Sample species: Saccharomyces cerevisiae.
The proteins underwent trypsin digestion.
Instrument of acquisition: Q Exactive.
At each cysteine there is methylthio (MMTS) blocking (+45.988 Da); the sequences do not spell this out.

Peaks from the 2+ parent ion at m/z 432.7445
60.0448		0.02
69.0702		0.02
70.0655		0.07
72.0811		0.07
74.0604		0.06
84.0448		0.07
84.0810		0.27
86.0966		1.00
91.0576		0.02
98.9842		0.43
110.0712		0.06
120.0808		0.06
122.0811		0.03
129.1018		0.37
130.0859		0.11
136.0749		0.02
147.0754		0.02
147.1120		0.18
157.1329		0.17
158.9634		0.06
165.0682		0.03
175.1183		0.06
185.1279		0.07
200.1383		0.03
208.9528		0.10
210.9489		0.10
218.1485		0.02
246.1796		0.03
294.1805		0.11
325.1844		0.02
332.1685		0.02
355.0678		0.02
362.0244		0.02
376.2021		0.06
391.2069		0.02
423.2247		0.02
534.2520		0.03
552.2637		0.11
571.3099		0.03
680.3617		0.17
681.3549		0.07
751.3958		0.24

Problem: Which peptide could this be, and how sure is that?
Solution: {"IAKEEFK": "99%"}

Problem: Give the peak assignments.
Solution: [(86.10, "imm L/I"), (129.10, "y1-H2O"), (84.08, "imm K-NH3"), (751.40, "y6"), (147.11, "y1"), (680.36, "y5"), (157.13, "a2"), (130.09, "y1-NH3"), (552.26, "y4"), (294.18, "y2"), (185.13, "b2"), (84.04, "imm E-H2O"), (376.20, "y6^2"), (120.08, "imm F"), (534.25, "y4-H2O"), (200.14, "internal-AK"), (571.31, "b5"), (423.22, "y3"), (332.17, "y5-NH3^2")]